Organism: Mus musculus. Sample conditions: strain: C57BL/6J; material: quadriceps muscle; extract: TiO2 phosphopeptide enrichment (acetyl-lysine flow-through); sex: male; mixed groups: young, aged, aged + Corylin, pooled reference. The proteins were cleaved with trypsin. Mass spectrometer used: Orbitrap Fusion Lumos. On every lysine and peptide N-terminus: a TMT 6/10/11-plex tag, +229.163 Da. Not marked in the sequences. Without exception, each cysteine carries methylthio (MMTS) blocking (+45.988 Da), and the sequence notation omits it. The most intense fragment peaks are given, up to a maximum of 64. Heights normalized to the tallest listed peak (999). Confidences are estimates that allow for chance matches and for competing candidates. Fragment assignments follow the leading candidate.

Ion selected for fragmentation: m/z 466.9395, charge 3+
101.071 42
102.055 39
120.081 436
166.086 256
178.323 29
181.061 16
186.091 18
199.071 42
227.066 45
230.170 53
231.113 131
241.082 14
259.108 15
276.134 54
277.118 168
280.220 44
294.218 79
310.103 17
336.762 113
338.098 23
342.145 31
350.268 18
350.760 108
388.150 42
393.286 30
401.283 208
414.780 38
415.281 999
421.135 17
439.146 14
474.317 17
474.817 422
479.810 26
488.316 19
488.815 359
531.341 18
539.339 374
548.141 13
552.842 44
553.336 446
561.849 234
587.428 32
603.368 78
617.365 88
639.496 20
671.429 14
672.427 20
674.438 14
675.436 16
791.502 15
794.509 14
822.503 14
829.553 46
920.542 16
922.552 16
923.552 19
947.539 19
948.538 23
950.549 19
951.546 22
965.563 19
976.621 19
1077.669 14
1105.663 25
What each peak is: 166.086 (y1), 587.428 (b1), 294.218 (b1++), 350.760 (b2++), 829.553 (b3), 415.281 (b3++), 976.621 (b4), 488.815 (b4++), 1105.663 (b5), 553.336 (b5++), 617.365 (b6++), 276.134 (y2-H2O), 277.118 (y2-NH3), 479.810 (b4-H2O++), 1077.669 (a5), 101.071 (imm. Q), 102.055 (imm. E), 120.081 (imm. F), 230.170 (whole tag)
Proposed sequence: KIEFEQF
Estimated probability: 98%
Matched intensity: 58%
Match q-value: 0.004
Source protein: Myosin light chain 1/3, skeletal muscle isoform (Myl1, P05977)
Neutral mass: 1397.797 Da
Termini: one end was not made by the enzyme